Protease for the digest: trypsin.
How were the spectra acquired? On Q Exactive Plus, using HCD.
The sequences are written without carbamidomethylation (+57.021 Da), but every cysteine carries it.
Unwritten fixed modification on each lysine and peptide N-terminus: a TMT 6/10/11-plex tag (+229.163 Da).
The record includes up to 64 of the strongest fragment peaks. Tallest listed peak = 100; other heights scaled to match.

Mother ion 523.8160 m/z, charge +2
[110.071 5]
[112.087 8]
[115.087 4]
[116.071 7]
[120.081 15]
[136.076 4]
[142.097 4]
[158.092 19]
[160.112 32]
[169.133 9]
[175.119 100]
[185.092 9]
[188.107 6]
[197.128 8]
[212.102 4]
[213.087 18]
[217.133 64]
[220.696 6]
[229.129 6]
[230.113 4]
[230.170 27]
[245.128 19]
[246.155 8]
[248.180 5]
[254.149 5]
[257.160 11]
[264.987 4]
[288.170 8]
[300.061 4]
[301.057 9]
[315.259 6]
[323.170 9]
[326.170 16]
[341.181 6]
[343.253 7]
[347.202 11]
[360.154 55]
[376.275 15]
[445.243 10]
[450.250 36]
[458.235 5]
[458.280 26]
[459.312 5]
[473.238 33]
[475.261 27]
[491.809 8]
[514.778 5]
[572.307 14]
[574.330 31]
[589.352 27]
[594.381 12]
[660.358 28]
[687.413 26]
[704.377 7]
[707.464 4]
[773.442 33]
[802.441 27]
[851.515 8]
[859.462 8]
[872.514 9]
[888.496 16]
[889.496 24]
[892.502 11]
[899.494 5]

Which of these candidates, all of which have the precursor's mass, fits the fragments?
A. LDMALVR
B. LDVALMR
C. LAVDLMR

Choose A, LDMALVR.

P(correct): 95%
Marked peaks:
m/z 112.087: imm(R-NH3)
m/z 158.092: y1-NH3
m/z 175.119: y1
m/z 230.170: whole tag
m/z 257.160: y2-NH3
m/z 315.259: a1
m/z 343.253: b1
m/z 458.280: b2
m/z 589.352: y5
m/z 660.358: b4
m/z 704.377: y6
m/z 773.442: b5
m/z 872.514: b6